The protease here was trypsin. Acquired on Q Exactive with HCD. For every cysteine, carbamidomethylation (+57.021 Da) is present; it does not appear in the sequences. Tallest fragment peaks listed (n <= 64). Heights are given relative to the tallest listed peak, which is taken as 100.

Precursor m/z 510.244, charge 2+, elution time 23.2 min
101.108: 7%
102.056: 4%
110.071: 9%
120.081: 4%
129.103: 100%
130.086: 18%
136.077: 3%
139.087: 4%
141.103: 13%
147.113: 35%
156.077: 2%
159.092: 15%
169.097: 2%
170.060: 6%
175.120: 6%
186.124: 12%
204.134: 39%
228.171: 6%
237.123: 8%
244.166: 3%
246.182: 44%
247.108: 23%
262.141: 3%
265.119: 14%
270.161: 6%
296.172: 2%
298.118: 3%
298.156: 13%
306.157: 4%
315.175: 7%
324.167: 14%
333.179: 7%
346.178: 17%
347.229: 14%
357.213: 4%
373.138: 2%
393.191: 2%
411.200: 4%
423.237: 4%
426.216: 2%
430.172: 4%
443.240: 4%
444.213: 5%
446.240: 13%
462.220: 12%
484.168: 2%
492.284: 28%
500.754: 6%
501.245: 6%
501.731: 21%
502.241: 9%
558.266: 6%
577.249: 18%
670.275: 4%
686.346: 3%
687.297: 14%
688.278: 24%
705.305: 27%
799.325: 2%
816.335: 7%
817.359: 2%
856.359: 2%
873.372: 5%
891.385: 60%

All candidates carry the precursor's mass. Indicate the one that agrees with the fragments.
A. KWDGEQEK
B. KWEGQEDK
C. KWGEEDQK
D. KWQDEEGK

KWQDEEGK, candidate D. Matched b and y ions per candidate: 4 for A, 6 for B, 5 for C and 10 for D.

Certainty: 0.99
Assigned peaks:
101.108 a1
102.056 immonium E
129.103 y1-H2O
130.086 y1-NH3
147.113 y1
159.092 immonium W
186.124 y2-H2O
204.134 y2
298.156 b2-NH3
333.179 y3
373.138 int(QDE)
426.216 b3-NH3
430.172 int(WQD)
443.240 b3
444.213 y4-H2O
462.220 y4
501.245 p-H2O^2
501.731 p-NH3^2
558.266 b4
577.249 y5
670.275 b5-NH3
688.278 y6-NH3
705.305 y6
799.325 b6-NH3
856.359 b7-NH3
873.372 b7
891.385 y7